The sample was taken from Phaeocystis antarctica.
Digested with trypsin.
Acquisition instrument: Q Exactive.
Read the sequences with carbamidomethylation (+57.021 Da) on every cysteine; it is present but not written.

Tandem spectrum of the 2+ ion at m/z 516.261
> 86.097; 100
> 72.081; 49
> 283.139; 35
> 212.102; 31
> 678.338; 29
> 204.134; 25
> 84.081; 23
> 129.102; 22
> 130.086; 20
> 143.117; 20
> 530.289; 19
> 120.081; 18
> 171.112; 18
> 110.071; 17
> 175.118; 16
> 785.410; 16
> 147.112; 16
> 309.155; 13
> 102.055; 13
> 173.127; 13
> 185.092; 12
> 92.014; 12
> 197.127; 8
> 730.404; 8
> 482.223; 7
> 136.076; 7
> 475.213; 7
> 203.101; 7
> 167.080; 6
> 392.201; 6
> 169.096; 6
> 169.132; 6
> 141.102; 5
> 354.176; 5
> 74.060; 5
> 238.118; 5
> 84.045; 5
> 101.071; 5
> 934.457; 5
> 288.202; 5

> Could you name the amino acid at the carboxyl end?
The residue is lysine (K).

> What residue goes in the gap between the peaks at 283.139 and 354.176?
Difference 71.037, in line with alanine (A) (residue mass 71.037).

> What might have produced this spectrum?
PNAAPVYDGK [99%]

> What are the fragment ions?
72.081 is imm V, 84.081 is imm K-NH3, 129.102 is y1-H2O, 130.086 is y1-NH3, 136.076 is imm Y, 147.112 is y1, 204.134 is y2, 212.102 is b2, 283.139 is b3, 354.176 is b4, 475.213 is internal PVYD, 482.223 is y4, 678.338 is y6, 934.457 is y9

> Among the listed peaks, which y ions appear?
y1, y2, y4, y6 and y9.